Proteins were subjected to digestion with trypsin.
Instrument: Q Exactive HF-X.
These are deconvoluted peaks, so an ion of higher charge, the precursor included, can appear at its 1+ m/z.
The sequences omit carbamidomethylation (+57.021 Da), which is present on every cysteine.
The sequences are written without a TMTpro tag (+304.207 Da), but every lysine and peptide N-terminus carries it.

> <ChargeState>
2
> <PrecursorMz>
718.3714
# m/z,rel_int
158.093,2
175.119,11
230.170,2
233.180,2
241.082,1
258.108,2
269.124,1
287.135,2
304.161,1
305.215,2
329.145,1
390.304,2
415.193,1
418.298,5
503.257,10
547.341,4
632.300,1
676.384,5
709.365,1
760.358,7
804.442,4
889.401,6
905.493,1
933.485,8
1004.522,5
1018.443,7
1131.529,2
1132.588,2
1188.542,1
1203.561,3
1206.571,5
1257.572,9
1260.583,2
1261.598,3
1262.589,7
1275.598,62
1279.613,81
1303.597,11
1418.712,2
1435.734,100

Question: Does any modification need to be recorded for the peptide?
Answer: The answer is no.

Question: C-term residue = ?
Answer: R = arginine.

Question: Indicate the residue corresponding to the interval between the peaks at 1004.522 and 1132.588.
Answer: The gap comes to 128.066. The residue that fits is glutamine (Q), residue mass 128.059.

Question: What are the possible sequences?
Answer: LEEQEAQER [very high]

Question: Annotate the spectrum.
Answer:
y1-NH3	158.093
y1	175.119
y2-NH3	287.135
y2	304.161
cleaved tag	305.215
internal-QEA	329.145
a1	390.304
y3-NH3	415.193
b1	418.298
y4	503.257
b2	547.341
y5	632.300
b3	676.384
prec-H2O²⁺	709.365
y6	760.358
b4	804.442
y7	889.401
a5	905.493
b5	933.485
b6	1004.522
y8	1018.443
b7	1132.588
prec	1435.734

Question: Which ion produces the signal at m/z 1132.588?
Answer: The peak at m/z 1132.588 is the ion b7, which here means the first 7 residues (LEEQEAQ), charge 1+.

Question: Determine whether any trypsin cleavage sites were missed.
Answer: None.

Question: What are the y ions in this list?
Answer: y1, y2, y4, y5, y6, y7 and y8.